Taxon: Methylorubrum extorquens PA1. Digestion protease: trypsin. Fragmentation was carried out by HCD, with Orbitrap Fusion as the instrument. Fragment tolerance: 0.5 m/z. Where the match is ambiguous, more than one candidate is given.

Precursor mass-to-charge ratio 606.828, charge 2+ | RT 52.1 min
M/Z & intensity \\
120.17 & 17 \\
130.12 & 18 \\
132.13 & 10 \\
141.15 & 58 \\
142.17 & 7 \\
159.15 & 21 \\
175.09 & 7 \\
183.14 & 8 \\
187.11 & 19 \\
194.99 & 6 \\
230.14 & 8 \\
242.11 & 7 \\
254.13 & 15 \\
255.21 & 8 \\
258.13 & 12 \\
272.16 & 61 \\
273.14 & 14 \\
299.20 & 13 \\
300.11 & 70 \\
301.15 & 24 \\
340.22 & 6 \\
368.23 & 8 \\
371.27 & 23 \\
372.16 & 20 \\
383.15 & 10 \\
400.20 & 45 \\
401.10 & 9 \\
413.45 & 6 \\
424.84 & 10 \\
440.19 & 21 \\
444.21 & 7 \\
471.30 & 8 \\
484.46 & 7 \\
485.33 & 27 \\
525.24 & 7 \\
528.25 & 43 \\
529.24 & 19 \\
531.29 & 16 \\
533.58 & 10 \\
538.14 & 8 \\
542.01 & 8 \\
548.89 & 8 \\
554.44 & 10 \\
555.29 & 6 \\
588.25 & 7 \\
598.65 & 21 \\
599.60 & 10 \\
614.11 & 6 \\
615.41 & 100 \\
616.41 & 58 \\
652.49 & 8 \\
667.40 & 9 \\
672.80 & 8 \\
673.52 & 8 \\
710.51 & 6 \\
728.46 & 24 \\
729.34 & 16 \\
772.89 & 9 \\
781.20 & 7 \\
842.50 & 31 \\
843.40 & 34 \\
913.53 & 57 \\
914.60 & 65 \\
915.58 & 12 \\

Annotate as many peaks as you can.
175.09: y1 +R, 400.20: y4 +PAG, 471.30: y5 +A, 528.25: y6 +G, 615.41: y7 +S, 728.46: y8 +L, 842.50: y9 +N, 913.53: y10 +A, 300.11: b2 +LW, 371.27: b3 +A, 485.33: b4 +N, 710.51: y8-18, 667.40: b6-18, 272.16: a2, 159.15: W immonium, 401.10: y4 M+1, 529.24: y6 M+1

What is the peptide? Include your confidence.
LWANLSGAPAGR
Chance of being right: 0.99
Could also be: none close

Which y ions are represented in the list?
y1, y4, y5, y6, y7, y8, y9 and y10.

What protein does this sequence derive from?
Iron-sulfur cluster carrier protein (mrp, A0A2N9AJ11), residues 356 to 367.

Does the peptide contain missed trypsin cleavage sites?
Zero.

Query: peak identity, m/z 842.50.
The identity of the m/z 842.50 peak is y9: the last 9 residues (NLSGAPAGR), charge 1+.